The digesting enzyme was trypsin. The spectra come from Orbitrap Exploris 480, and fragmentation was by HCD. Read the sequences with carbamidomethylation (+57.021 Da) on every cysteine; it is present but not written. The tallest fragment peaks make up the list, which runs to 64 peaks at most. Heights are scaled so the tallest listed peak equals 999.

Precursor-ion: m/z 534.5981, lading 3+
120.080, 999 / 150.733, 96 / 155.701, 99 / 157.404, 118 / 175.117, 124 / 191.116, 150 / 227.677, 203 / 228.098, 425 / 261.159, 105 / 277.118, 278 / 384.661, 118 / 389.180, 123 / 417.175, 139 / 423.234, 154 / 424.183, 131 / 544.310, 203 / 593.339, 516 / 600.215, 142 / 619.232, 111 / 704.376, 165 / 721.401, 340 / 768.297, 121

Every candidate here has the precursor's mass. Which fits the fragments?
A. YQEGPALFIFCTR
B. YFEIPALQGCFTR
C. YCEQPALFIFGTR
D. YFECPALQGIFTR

Answer: D

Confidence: secure, 99%
Ion assignments:
  120.080 F immonium
  593.339 y5+
  721.401 y6+
  277.118 internal FE
  704.376 y6-NH3+
  423.234 y3+
  600.215 b4+
  175.117 y1+
  768.297 b6+
  261.159 internal IF